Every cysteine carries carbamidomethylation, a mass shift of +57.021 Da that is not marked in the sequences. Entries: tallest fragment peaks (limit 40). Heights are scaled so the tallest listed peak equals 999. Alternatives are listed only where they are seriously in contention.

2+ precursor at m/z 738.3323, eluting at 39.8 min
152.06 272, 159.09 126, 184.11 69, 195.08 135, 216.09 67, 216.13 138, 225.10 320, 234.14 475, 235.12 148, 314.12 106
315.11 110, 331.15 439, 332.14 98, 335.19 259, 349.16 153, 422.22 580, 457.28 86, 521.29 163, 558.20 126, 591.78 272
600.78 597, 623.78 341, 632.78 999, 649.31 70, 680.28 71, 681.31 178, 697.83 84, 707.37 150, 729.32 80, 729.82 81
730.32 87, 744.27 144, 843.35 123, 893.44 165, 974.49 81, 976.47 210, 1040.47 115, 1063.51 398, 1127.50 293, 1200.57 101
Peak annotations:
| m/z | ion |
|---|---|
| 159.09 | imm W |
| 184.11 | a2 |
| 195.08 | b2-17 |
| 216.13 | y2-18 |
| 225.10 | HS internal |
| 234.14 | y2 |
| 235.12 | PH internal |
| 331.15 | b3-18 |
| 332.14 | b3-17 |
| 335.19 | y3 |
| 349.16 | b3 |
| 422.22 | y4 |
| 521.29 | y5 |
| 600.78 | y11-64^2+ |
| 623.78 | y11-18^2+ |
| 632.78 | y11^2+ |
| 649.31 | y12-64^2+ |
| 681.31 | y12^2+ |
| 707.37 | y6 |
| 729.32 | parent-18^2+ |
| 729.82 | parent-17^2+ |
| 893.44 | y8 |
| 976.47 | y9-64 |
| 1040.47 | y9 |
| 1063.51 | y10-64 |
| 1127.50 | y10 |
Best match: NPHSM[Oxidation]GEWVSTSK
ID confidence: very strong, 99%
Calculated monoisotopic mass: 1474.6511 Da; Precursor mass error: -0.7 ppm; Share of listed intensity explained: 80%; Cleavages seen: 10 of 12; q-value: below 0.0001; From protein: Isocitrate dehydrogenase [NADP] (icd, Q5LKR6); Location: 161-173; Organism: Ruegeria pomeroyi; Observed mass: 1474.650 Da; Order not fixed by the main ion series: G6-E7, S12-K13

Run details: Species in the dataset: Alteromonas macleodii and Ruegeria pomeroyi DSS-3. Experimental condition: strain: DSS-3; material: cells; medium: glucose + acetate. Enzyme: trypsin. The measurements were made on Orbitrap Fusion.